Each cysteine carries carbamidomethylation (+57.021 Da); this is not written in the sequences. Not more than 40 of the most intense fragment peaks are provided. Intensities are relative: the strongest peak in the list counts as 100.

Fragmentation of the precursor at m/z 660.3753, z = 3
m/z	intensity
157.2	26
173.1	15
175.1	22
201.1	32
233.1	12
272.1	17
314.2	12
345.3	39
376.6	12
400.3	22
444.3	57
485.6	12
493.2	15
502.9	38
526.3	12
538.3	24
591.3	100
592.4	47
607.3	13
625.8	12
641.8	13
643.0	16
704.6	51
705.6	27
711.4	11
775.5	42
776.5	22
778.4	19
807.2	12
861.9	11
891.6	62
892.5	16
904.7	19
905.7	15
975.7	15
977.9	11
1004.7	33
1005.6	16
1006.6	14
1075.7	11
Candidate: [Carbamyl]-ELNIGHALIAEAIFVGLR
Certainty: 0.85
Alternative assignments: none
Calculated mass: 1978.1000 Da | Explained intensity: 69% | Protein match: Pyridoxine 5'-phosphate synthase (pdxJ, A0A2N9AS72) | Order not fixed by the main ion series: L2-N3, I4-A7, G16-L17
Peaks accounted for: y1 175.1, y3 345.3, y4 444.3, y5 591.3, y6 704.6, y7 775.5, y9 975.7, b1 173.1, b3 400.3, b7 778.4, b8 891.6, b9 1004.7, b9(2+) 502.9, b10 1075.7, b10(2+) 538.3, y1-H2O 157.2, y5+i 592.4, y7+i 776.5, b8+i 892.5, b9+i 1005.6

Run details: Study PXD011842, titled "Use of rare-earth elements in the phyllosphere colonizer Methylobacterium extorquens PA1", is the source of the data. organism=Methylorubrum extorquens PA1. Sample conditions: strain: PA1; material: bacterial cells. Peptides were produced with trypsin as the protease. The spectra come from Orbitrap Fusion, and fragmentation was by HCD. Fragment tolerance: 0.5 m/z.